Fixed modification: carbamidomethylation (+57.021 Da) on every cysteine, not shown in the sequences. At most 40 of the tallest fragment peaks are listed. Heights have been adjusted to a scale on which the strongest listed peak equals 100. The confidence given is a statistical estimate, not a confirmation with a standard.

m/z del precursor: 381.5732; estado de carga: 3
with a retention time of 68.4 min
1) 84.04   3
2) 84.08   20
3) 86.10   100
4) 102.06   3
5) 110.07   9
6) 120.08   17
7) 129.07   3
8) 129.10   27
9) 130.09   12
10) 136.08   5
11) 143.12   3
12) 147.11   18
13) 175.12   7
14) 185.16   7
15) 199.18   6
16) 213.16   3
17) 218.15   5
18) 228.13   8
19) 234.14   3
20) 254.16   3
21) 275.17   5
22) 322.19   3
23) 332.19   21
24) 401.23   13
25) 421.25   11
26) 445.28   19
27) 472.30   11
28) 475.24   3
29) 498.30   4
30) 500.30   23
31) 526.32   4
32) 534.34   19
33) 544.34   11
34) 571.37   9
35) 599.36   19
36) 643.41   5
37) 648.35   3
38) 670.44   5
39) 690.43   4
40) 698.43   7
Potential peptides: {"RPFVVVLGGAK": 0.99}
Theoretical neutral mass: 1141.6972 Da
Mass error: +0.5 ppm
Intensity explained: 80%
Bond coverage: 9 of 10
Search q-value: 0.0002
Observed mass: 1141.698 Da
Order not shown by the fragments: R1-P2
Annotation: {"84.08": "immonium K-NH3", "86.10": "immonium L/I", "120.08": "immonium F", "129.07": "int(GA)", "129.10": "y1-H2O", "130.09": "y1-NH3", "147.11": "y1", "185.16": "int(VL-CO)", "213.16": "int(VL)", "218.15": "y2", "228.13": "int(LGG)", "254.16": "b2", "275.17": "y3", "332.19": "y4", "401.23": "b3", "445.28": "y5", "472.30": "a4", "500.30": "b4", "544.34": "y6", "571.37": "a5", "599.36": "b5", "643.41": "y7", "670.44": "a6", "698.43": "b6"}

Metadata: Conditions of this sample: organism: Homo sapiens; material: dental calculus (archaeological). The protease here was trypsin. Fragmentation by HCD; spectra measured on Q Exactive Plus.